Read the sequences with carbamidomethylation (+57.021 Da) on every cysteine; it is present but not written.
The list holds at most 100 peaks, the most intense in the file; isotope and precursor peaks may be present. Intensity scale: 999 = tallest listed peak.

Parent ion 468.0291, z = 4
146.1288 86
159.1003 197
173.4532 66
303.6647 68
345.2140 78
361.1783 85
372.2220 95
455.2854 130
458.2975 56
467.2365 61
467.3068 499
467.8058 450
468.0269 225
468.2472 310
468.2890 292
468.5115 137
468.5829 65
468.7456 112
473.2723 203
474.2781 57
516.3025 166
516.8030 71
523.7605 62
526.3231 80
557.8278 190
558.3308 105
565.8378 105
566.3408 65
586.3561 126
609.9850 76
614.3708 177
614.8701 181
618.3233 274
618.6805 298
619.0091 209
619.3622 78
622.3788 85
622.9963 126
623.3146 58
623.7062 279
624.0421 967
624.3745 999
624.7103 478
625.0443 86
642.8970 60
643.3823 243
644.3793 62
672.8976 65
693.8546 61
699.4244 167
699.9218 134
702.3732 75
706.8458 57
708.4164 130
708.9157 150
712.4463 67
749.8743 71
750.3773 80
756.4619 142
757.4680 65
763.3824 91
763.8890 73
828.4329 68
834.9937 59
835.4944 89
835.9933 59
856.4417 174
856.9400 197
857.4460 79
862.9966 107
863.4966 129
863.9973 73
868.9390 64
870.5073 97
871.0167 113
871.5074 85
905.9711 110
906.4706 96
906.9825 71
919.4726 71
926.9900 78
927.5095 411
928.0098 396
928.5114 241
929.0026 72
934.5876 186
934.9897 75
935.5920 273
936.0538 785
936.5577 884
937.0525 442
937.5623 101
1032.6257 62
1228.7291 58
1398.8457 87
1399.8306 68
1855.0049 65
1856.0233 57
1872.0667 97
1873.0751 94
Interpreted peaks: 146.1288 is c1 | 372.2220 is z11 3+ | 455.2854 is z4 | 468.0269 is p 4+ | 473.2723 is c4 | 474.2781 is c4 isotope | 526.3231 is z5 | 557.8278 is z11 2+ | 558.3308 is z11 2+ isotope | 586.3561 is c5 | 623.7062 is p 3+ | 643.3823 is c6 | 672.8976 is c13 2+ | 699.4244 is z14 2+ | 699.9218 is z14 2+ isotope | 708.4164 is c14 2+ | 708.9157 is c14 2+ isotope | 756.4619 is c7 | 757.4680 is c7 isotope | 834.9937 is c16 2+ | 835.4944 is c16 2+ isotope | 835.9933 is c16 2+ 2nd isotope | 862.9966 is z17 2+ | 863.4966 is z17 2+ isotope | 863.9973 is z17 2+ 2nd isotope | 870.5073 is c17 2+ | 871.0167 is c17 2+ isotope | 1398.8457 is z14+H
Shortlist:
1. KTPELGIVPPPPTARPAK: 99%
Modifications: none; Elemental formula: C86H145N23O23; Theoretical neutral mass: 1868.0884 Da; Error: -0.6 ppm; Matched intensity: 21%; Bond coverage: 9 of 17; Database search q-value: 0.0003; Measured neutral mass: 1868.087 Da

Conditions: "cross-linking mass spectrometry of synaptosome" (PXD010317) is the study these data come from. Sample source (organism): Mus musculus. Cross-linking mass spectrometry with the MS-cleavable cross-linker DSSO was used to map protein-protein interactions and complex architecture in synaptosome and microsome fractions from mouse hippocampus and cerebellum. Each preparation was fractionated by strong cation exchange and the later, higher-charged fractions were analysed by LC-MS. Recorded for this sample: run type: fraction series; strain: C57BL/6; material: hippocampus; extract: synaptosome fraction; treatment: DSSO cross-linking; fraction: SCX fraction 17. Protease: trypsin. The instrument was LTQ Orbitrap Elite, and the fragmentation method was ETD.